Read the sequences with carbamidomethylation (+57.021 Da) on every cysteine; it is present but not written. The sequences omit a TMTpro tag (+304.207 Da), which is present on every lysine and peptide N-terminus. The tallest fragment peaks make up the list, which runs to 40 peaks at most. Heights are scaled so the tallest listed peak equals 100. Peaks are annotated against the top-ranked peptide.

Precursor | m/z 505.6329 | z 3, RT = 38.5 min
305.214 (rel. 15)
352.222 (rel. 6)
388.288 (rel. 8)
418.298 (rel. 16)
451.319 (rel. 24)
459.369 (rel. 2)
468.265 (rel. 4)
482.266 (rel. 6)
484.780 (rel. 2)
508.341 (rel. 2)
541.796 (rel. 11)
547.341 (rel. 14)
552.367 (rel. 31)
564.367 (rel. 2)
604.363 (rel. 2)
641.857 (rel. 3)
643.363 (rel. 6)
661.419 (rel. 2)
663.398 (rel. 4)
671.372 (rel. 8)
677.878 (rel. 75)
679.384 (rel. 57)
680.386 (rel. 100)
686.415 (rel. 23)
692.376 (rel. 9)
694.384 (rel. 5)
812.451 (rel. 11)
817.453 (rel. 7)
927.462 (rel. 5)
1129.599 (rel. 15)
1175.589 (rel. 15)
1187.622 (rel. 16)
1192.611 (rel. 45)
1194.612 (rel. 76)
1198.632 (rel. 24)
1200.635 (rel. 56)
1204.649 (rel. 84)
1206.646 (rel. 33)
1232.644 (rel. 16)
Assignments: 451.319 [y1], 552.367 [y2], 812.451 [y4], 484.780 [y5++], 418.298 [b1], 547.341 [b2], 352.222 [b3++], 482.266 [b5++], 663.398 [y3-H2O], 686.415 [b3-NH3], 817.453 [b4-NH3], 305.214 [whole tag]
ID: LERMETK
Chance of being right: 0.98
Formula: C53[13C]14H117N13[15N]4O19S
Error: -1.0 ppm
Bond coverage: 5 of 6
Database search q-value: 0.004
Source protein: Cytosolic acyl coenzyme A thioester hydrolase (ACOT7, O00154)
Position in protein: 199-205
Organism: Homo sapiens

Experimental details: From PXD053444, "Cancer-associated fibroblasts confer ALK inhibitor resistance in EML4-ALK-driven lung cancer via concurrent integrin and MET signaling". The biological source of the sample is Homo sapiens. The sample: run type: fraction series; extract: whole proteome (no phospho-enrichment); tmt channels: vehicle (DMSO) or ALK inhibitor (AL1), monoculture or coculture with fibroblasts, 4 replicates each; fraction: 15. Protein cleavage by trypsin. Instrument used: Q Exactive.